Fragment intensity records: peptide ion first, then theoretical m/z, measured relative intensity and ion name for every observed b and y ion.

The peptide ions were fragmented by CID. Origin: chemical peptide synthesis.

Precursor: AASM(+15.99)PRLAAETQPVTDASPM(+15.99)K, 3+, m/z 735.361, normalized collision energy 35
961.466 100 (y9)
622.309 89 (b12 2+)
481.237 44 (y9 2+)
864.413 25 (y8)
1243.610 22 (b12)
549.270 18 (y5)
907.441 18 (b18 2+)
558.279 17 (b11 2+)
765.345 17 (y7)
720.369 13 (b14 2+)
478.233 11 (y4)
1014.504 11 (b10)
507.755 9 (b10 2+)
664.297 9 (y6)
914.467 9 (y17 2+)
391.201 7 (y3)
885.461 7 (b9)
1029.485 6 (b20 2+)
1115.551 6 (b11)
670.835 5 (b13 2+)
770.893 5 (b15 2+)
814.424 5 (b8)
545.266 4 (y10 2+)
595.790 4 (y11 2+)
660.311 4 (y12 2+)
1089.525 4 (y10)
474.202 3 (b5)
630.303 3 (b6)
695.830 3 (y13 2+)
828.406 3 (b16 2+)
1031.501 3 (y19 2+)
230.114 2 (b3)
377.149 2 (b4)
743.387 2 (b7)
865.941 2 (y16 2+)
987.985 2 (y18 2+)
372.197 1 (b7 2+)
955.967 1 (b19 2+)
1190.572 1 (y11)

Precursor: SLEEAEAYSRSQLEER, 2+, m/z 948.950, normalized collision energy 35
1167.575 100 (y9)
1238.612 82 (y10)
730.325 64 (b7)
546.288 34 (y4)
659.288 34 (b6)
917.480 19 (y7)
1351.612 13 (b12)
676.310 10 (b12 2+)
848.892 10 (y14 2+)
330.166 9 (b3)
619.810 8 (y10 2+)
784.371 8 (y13 2+)
584.291 7 (y9 2+)
761.379 6 (y6)
905.434 6 (y15 2+)
719.850 5 (y12 2+)
1567.735 5 (y13)
530.246 4 (b5)
893.389 4 (b8)
502.760 3 (y8 2+)
797.373 3 (b14 2+)
980.421 3 (b9)
459.209 2 (b4)
674.347 2 (y5)
684.331 2 (y11 2+)
732.852 2 (b13 2+)
612.281 1 (b11 2+)
1722.782 1 (b15)

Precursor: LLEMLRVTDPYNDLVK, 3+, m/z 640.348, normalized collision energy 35
424.729 100 (y7 2+)
903.477 71 (y15 2+)
660.351 62 (y11 2+)
227.175 60 (b2)
536.297 52 (b9 2+)
782.414 52 (y13 2+)
478.784 45 (b8 2+)
716.893 42 (y12 2+)
963.478 39 (y8)
482.243 36 (y8 2+)
1071.587 29 (b9)
356.218 28 (b3)
588.335 22 (y5)
855.512 21 (b7)
584.823 17 (b10 2+)
751.398 17 (y6)
428.260 15 (b7 2+)
600.343 15 (b5)
756.444 15 (b6)
378.725 14 (b6 2+)
487.258 14 (b4)
582.301 13 (y10 2+)
956.560 12 (b8)
780.890 9 (b13 2+)
532.767 8 (y9 2+)
1064.526 8 (y9)
359.265 7 (y3)
886.966 7 (b15 2+)
474.292 5 (y4)
666.355 5 (b11 2+)
723.376 5 (b12 2+)
246.181 3 (y2)
376.203 2 (y6 2+)
1163.594 2 (y10)
294.671 1 (y5 2+)

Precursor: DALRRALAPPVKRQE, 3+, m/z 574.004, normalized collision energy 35
531.314 100 (b10 2+)
427.248 74 (y7 2+)
482.788 48 (b9 2+)
756.436 44 (y6)
853.489 44 (y7)
434.262 30 (b8 2+)
378.722 22 (y6 2+)
560.315 22 (y4)
398.743 19 (b7 2+)
644.896 19 (b12 2+)
786.976 15 (b14 2+)
306.682 11 (b5 2+)
519.309 11 (y9 2+)
554.827 11 (y10 2+)
580.849 11 (b11 2+)
659.383 11 (y5)
722.947 11 (b13 2+)
432.220 7 (y3)
632.878 7 (y11 2+)
710.928 7 (y12 2+)
867.516 7 (b8)
924.526 7 (y8)
342.201 4 (b6 2+)
456.257 4 (b4)
462.767 4 (y8 2+)
796.479 4 (b7)

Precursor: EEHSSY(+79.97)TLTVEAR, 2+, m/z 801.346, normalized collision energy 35
672.303 100 (y11 2+)
375.199 44 (y3)
575.315 38 (y5)
1206.540 35 (y10)
789.446 32 (y7)
560.258 25 (y9 2+)
688.399 23 (y6)
474.267 20 (y4)
736.825 17 (y12 2+)
1119.508 17 (y9)
246.156 14 (y2)
1027.377 12 (b8)
1032.476 12 (y8)
396.151 11 (b3)
614.250 9 (b10 2+)
1427.573 9 (b12)
483.183 8 (b4)
516.742 8 (y8 2+)
514.192 6 (b8 2+)
570.215 6 (b5)
603.774 6 (y10 2+)
914.293 6 (b7)
678.771 5 (b11 2+)
714.290 5 (b12 2+)
1128.425 5 (b9)
1227.493 5 (b10)
457.650 4 (b7 2+)
813.245 4 (b6)
1356.536 4 (b11)
259.092 3 (b2)
407.126 3 (b6 2+)
344.703 2 (y6 2+)
564.716 2 (b9 2+)
1472.642 2 (y12)

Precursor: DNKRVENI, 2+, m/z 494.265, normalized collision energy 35
436.751 100 (y7 2+)
428.717 26 (b7 2+)
379.730 16 (y6 2+)
742.384 14 (b6)
246.145 11 (y2)
630.357 9 (y5)
613.342 7 (b5)
230.077 4 (b2)
514.273 4 (b4)
758.452 4 (y6)
358.172 3 (b3)
474.256 2 (y4)
856.427 2 (b7)
371.696 1 (b6 2+)

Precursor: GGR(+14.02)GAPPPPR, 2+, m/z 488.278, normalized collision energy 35
563.330 100 (y5)
304.169 87 (b7 2+)
691.389 78 (y7)
352.696 74 (b8 2+)
413.226 37 (b5)
466.277 35 (y4)
255.643 27 (b6 2+)
607.331 27 (b7)
634.367 24 (y6)
282.169 22 (y5 2+)
801.437 17 (b9)
369.224 16 (y3)
175.119 15 (y1)
510.278 11 (b6)
285.167 10 (b3)
342.188 10 (b4)
459.767 10 (y9 2+)
704.384 9 (b8)
272.172 8 (y2)
401.222 8 (b9 2+)
431.256 7 (y8 2+)

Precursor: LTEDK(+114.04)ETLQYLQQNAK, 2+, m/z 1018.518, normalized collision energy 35
864.457 100 (y7)
992.516 79 (y8)
701.346 72 (b5)
1335.643 71 (b10)
1206.648 65 (y10)
961.976 61 (y15 2+)
1105.600 41 (y9)
1172.579 40 (b9)
588.310 39 (y5)
1448.727 38 (b11)
789.418 36 (y12 2+)
1044.521 34 (b8)
830.389 33 (b6)
911.453 26 (y14 2+)
931.437 26 (b7)
1576.785 22 (b12)
460.251 16 (y4)
846.931 16 (y13 2+)
945.466 16 (b15 2+)
1704.844 14 (b13)
553.304 10 (y9 2+)
332.193 9 (y3)
1577.828 9 (y12)
668.349 7 (y11 2+)
909.947 6 (b14 2+)
1818.887 5 (b14)
459.209 4 (b4)
586.793 4 (b9 2+)
522.764 3 (b8 2+)
1889.924 3 (b15)
603.828 2 (y10 2+)
724.867 2 (b11 2+)
852.926 2 (b13 2+)
1821.898 2 (y14)
1692.855 1 (y13)

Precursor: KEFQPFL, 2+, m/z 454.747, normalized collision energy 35
376.223 100 (y3)
533.272 76 (b4)
777.393 46 (b6)
389.200 40 (b6 2+)
315.666 13 (b5 2+)
405.213 7 (b3)
504.282 6 (y4)
630.325 6 (b5)
132.102 4 (y1)
279.170 4 (y2)
651.350 3 (y5)
258.145 1 (b2)